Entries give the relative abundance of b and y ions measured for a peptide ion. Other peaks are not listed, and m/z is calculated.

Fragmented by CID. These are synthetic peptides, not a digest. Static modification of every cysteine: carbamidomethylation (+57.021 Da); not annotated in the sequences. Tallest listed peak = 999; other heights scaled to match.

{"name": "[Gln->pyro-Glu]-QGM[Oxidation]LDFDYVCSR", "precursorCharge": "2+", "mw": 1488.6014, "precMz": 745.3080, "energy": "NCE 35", "mass_to_charge": [1315.4969, 1228.4650, 1174.5198, 1068.4343, 1061.4357, 969.3658, 946.4088, 806.3026, 799.3403, 691.2756, 689.7919, 684.3134, 661.2812, 587.7635, 544.2072, 531.2215, 521.2501, 429.1802, 422.1816, 400.1738, 316.0962, 262.1510], "RelativeIntensity": [50, 110, 60, 679, 270, 500, 549, 230, 490, 380, 90, 320, 50, 20, 589, 170, 529, 90, 999, 30, 260, 150], "assignment": ["b11", "b10", "y9", "b9", "y8", "b8", "y7", "b7", "y6", "b6", "y11 2+", "y5", "y10 2+", "y9 2+", "b5", "y8 2+", "y4", "b4", "y3", "y6 2+", "b3", "y2"]}

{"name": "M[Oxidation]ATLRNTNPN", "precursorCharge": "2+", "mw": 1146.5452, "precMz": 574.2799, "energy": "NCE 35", "mass_to_charge": [929.4799, 918.4462, 828.4323, 804.4033, 715.3482, 703.3556, 559.2471, 508.2531, 500.7621, 465.2436, 459.7267, 344.1565, 320.1275, 230.1135, 219.0798], "RelativeIntensity": [30, 999, 50, 90, 50, 20, 10, 210, 20, 30, 160, 40, 10, 739, 50], "assignment": ["y8", "b8", "y7", "b7", "y6", "b6", "y5", "b9 2+", "y9 2+", "y8 2+", "b8 2+", "y3", "b3", "y2", "b2"]}

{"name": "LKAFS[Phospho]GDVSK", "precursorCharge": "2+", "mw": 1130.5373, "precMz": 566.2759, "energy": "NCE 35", "mass_to_charge": [1018.4605, 985.4390, 898.4070, 890.3655, 819.3284, 799.3386, 684.3116, 672.2600, 627.2902, 509.7339, 505.2617, 493.2231, 460.2918, 449.7072, 448.2402, 410.1678, 400.1729, 342.6595, 336.6336, 333.2133, 314.1487, 313.2234, 242.1863, 234.1448], "RelativeIntensity": [20, 100, 160, 999, 170, 410, 90, 310, 40, 549, 519, 130, 300, 80, 70, 90, 60, 100, 70, 360, 130, 480, 659, 170], "assignment": ["y9", "b9", "b8", "y8", "y7", "b7", "b6", "y6", "b5", "y9 2+", "y5", "b9 2+", "b4", "b8 2+", "y4", "y7 2+", "b7 2+", "b6 2+", "y6 2+", "y3", "b5 2+", "b3", "b2", "y2"]}

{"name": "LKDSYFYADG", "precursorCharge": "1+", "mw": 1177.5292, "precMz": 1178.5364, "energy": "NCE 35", "mass_to_charge": [1103.5044, 988.4775, 917.4404, 822.3304, 754.3770, 735.2985, 607.3086, 572.2351], "RelativeIntensity": [999, 729, 519, 20, 280, 20, 70, 20], "assignment": ["b9", "b8", "b7", "y7", "b6", "y6", "b5", "y5"]}

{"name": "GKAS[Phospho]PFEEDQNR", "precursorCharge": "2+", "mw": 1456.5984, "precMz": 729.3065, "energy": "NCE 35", "mass_to_charge": [1283.4940, 1272.4893, 1201.4521, 1169.4510, 1041.3925, 1034.4537, 937.4010, 926.3655, 797.3229, 790.3326, 700.7957, 668.2803, 661.2900, 642.2506, 636.7482, 601.2297, 585.2292, 532.2474, 521.2119, 517.7305, 463.6864, 424.1592, 417.2205, 399.1651, 289.1619, 257.1608], "RelativeIntensity": [60, 160, 110, 50, 310, 999, 50, 80, 90, 170, 70, 70, 350, 60, 100, 140, 60, 230, 20, 30, 30, 170, 350, 50, 80, 40], "assignment": ["b11", "y10", "y9", "b10", "b9", "y8", "y7", "b8", "b7", "y6", "y11 2+", "b6", "y5", "b11 2+", "y10 2+", "y9 2+", "b10 2+", "y4", "b5", "y8 2+", "b8 2+", "b4", "y3", "b7 2+", "y2", "b3"]}

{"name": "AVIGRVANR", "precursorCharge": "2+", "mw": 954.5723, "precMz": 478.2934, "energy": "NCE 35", "mass_to_charge": [785.4741, 781.4679, 672.3900, 667.4250, 615.3685, 596.3879, 497.3195, 459.2674, 442.7749, 393.2407, 391.2376, 360.1990, 341.2183, 336.6986, 308.1879, 298.6976, 289.1619, 284.1969, 175.1190, 171.1128], "RelativeIntensity": [73, 999, 97, 244, 49, 171, 341, 731, 195, 439, 24, 366, 73, 146, 73, 73, 146, 97, 682, 414], "assignment": ["y7", "b8", "y6", "b7", "y5", "b6", "b5", "y4", "y8 2+", "y7 2+", "b8 2+", "y3", "b4", "y6 2+", "y5 2+", "b6 2+", "y2", "b3", "y1", "b2"]}